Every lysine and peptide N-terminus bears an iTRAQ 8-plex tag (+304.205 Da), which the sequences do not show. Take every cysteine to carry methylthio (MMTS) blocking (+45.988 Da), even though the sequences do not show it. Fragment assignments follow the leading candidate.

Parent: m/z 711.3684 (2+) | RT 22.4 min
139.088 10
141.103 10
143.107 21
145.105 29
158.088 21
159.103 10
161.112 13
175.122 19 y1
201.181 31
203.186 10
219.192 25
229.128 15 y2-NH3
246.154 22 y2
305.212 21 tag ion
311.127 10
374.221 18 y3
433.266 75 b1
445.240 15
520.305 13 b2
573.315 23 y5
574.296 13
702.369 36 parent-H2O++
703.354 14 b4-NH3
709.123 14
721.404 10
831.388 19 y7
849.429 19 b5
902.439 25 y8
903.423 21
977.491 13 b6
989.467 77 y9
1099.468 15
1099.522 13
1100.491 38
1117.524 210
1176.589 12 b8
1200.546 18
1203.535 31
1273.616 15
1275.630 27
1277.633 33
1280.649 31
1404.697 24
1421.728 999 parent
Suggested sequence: QSAEEQAQAR
Certainty: almost certain, 99%
Also possible: none in contention
Modified residues: only the fixed ones | Calculated monoisotopic mass: 1420.7213 Da | Precursor mass error: +0.6 ppm | Share of listed intensity explained: 66% | Cleavages seen: 8 of 9 | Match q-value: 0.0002 | Protein match: Plectin (PLEC, Q15149) | Residues: 2256-2265 | Species: Homo sapiens | Measured neutral mass: 1420.722 Da | Stretches of unproven order: none

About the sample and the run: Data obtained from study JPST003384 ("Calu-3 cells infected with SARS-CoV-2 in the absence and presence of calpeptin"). The sample originates from Homo sapiens. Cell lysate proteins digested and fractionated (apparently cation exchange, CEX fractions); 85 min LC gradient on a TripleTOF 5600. The sample: strain: Calu-3; material: cells. Cleavage enzyme: trypsin. Spectrometer: TripleTOF 5600.